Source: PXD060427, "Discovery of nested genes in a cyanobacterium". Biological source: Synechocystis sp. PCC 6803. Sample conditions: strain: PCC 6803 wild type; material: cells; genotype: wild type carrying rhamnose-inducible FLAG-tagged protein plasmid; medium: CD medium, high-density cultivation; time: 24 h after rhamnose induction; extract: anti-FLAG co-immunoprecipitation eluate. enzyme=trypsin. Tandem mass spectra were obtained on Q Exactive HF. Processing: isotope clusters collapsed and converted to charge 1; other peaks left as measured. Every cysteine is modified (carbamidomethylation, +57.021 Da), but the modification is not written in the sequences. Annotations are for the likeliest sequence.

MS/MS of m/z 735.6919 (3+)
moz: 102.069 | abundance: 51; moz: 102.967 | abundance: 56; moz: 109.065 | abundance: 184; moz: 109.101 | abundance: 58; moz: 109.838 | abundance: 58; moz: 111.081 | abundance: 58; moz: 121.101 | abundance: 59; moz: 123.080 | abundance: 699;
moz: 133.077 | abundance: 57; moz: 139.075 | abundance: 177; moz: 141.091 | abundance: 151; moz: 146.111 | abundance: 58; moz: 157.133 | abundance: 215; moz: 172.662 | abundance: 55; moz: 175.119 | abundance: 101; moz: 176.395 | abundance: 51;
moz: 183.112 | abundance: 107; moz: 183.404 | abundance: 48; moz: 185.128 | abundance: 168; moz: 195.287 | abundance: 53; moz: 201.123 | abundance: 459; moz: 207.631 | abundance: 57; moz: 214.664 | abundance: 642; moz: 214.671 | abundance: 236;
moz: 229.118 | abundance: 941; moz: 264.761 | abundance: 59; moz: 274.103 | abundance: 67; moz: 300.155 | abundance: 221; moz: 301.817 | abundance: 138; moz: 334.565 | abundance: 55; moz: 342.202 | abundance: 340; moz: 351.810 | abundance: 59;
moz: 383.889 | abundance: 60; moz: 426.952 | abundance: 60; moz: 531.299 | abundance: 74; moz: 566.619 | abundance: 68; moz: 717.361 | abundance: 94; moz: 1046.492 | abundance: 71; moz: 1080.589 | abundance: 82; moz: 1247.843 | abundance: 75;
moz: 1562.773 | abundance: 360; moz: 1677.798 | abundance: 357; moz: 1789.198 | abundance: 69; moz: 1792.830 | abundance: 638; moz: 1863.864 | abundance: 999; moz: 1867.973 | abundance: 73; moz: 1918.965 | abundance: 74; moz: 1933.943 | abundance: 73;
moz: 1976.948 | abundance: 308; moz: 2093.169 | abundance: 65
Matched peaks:
y1 175.119
y4 531.299
y6 717.361
y15 1562.773
y16 1677.798
y17 1792.830
y18 1863.864
y19 1976.948
y20^2+ 1046.492
b2 229.118
b3 342.202
a2 201.123
internal IA-28 157.133
internal IA 185.128
internal DGT 274.103
internal DIA 300.155
Best hit: IDIADDGTVTIASSEGERAER
Assignment confidence: 0.90
Modifications: none; Elemental formula: C89H149N27O38; Precursor error: -0.8 ppm; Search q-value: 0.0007; Protein's organism: Synechocystis sp.; Measured neutral mass: 2204.054 Da